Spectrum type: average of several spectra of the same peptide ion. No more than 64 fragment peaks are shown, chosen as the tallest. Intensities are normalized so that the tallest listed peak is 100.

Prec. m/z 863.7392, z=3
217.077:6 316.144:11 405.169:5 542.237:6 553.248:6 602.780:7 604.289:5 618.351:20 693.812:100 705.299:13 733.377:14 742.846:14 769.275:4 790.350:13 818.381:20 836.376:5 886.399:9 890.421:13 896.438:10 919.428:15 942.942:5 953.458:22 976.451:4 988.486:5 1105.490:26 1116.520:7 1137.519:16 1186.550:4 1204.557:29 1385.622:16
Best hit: SEVPEYLTGEVPGDYGYDPFGLGK
Estimated probability: 99%
Mods: none
Elemental formula: C119H169N25O40
Theoretical neutral mass: 2588.1959 Da
Intensity explained: 63%
Cleavages seen: 14 of 23
What each peak is: 217.077 = b2+, 316.144 = b3+, 542.237 = b5+, 604.289 = int. PEYLT, 618.351 = y6+, 705.299 = b6+, 733.377 = y7+, 742.846 = y14++, 818.381 = b7+, 886.399 = y17++, 896.438 = y8+, 919.428 = b8+, 942.942 = y18++, 953.458 = y9+, 976.451 = b9+, 1105.490 = b10+, 1116.520 = y10+, 1137.519 = y21++, 1186.550 = b11-H2O+, 1204.557 = b11+, 1385.622 = y13+

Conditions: Biological source: Zea mays. How were the ions fragmented? By CID.